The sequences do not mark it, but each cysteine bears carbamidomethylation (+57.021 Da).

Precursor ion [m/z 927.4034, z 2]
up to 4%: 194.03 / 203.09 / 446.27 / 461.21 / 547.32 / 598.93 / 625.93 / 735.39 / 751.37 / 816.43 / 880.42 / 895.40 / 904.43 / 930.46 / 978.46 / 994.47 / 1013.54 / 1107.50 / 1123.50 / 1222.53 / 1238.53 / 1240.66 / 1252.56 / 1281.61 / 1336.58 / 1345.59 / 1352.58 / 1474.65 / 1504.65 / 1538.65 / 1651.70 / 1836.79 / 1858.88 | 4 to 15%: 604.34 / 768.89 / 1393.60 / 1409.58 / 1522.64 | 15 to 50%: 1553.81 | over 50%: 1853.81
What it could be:
1. MALEGNDENEM[Oxidation]GTTAVR (0.60)
2. M[Oxidation]ALEGNDENEMGTTAVR (0.35)
Positional isomers that this scan does not fully resolve.
Protein: Elongation factor Tu (tuf1, A0A120G351); Residues: 177-193; Organism: Pseudomonas fluorescens; Neutral mass: 1852.792 Da
Peak identities under the best match:
203.09,b2
446.27,y4
547.32,y5
604.34,y6
751.37,y7
816.43,y8-CH4SO
880.42,y8
895.40,parent-CH4SO^2
930.46,y9-CH4SO
994.47,y9
1123.50,y10
1238.53,y11
1352.58,y12
1409.58,y13
1474.65,y14-CH4SO
1538.65,y14
1651.70,y15
1853.81,parent

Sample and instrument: The sample was prepared from Pseudomonas fluorescens. Peptides were generated by digestion with trypsin. Note that the instrument was TripleTOF 6600.